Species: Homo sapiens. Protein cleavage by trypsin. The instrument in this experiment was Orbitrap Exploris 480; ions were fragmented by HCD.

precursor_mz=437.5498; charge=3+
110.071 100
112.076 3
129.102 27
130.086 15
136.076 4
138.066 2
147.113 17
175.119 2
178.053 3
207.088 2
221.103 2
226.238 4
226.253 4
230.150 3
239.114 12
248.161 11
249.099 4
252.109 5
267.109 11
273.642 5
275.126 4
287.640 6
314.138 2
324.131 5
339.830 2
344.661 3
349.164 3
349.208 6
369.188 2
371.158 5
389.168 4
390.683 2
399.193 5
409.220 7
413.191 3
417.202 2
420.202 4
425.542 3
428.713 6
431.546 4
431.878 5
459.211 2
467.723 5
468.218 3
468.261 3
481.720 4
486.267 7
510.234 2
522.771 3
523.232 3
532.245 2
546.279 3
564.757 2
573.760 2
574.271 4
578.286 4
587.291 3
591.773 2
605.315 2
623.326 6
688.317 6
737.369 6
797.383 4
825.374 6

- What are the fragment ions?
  {"147.113": "y_1", "248.161": "y_2", "349.208": "y_3", "486.267": "y_4", "623.326": "y_5", "737.369": "y_6", "369.188": "y_6^2", "522.771": "y_9^2", "587.291": "y_10^2", "267.109": "b_2", "324.131": "b_3", "574.271": "b_5", "287.640": "b_5^2", "688.317": "b_6", "344.661": "b_6^2", "825.374": "b_7", "413.191": "b_7^2", "481.720": "b_8^2", "532.245": "b_9^2", "129.102": "y_1-18", "130.086": "y_1-17", "230.150": "y_2-18", "468.261": "y_4-18", "605.315": "y_5-18", "428.713": "y_7-18^2", "578.286": "y_10-18^2", "249.099": "b_2-18", "573.760": "b_10-18^2", "239.114": "a_2", "546.279": "a_5", "797.383": "a_7", "431.546": "p-18^3", "431.878": "p-17^3", "252.109": "int(HN)", "275.126": "int(HH)", "389.168": "int(HNH)", "110.071": "imm H"}

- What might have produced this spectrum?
  1) HEGLHNHHTTK [0.99]